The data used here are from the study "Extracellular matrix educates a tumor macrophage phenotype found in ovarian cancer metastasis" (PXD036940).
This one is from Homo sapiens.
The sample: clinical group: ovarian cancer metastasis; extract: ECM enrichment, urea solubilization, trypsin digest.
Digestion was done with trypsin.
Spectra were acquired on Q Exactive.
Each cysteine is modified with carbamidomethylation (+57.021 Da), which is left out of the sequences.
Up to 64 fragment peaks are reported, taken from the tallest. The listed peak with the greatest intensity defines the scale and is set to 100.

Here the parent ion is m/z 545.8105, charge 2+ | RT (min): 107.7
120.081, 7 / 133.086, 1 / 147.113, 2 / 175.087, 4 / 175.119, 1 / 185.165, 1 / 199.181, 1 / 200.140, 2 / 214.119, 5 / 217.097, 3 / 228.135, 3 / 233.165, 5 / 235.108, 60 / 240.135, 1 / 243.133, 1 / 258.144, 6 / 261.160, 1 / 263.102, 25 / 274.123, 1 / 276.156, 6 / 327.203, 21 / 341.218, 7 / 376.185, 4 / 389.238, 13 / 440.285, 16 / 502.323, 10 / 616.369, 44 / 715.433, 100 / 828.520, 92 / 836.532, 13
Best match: DFLVNLLEK, near certain, 99%
Molecular formula: C51H83N11O15 | Calculated monoisotopic mass: 1089.6070 Da | Error: -0.5 ppm | Matched intensity: 94% | Bond coverage: 7 of 8 | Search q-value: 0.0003 | From protein: Collagen alpha-3(VI) chain (COL6A3, P12111) | Protein positions: 263-271 | Residues the ladder does not order: D1-F2
Assignments: 120.081 imm(F), 147.113 y1, 200.140 internal-NL-CO, 214.119 internal-VN, 228.135 internal-NL, 233.165 internal-FL-CO, 235.108 a2, 243.133 internal-LE, 258.144 y2-H2O, 261.160 internal-FL, 263.102 b2, 276.156 y2, 327.203 internal-LVN, 341.218 internal-NLL, 376.185 b3, 389.238 y3, 440.285 internal-LVNL, 502.323 y4, 616.369 y5, 715.433 y6, 828.520 y7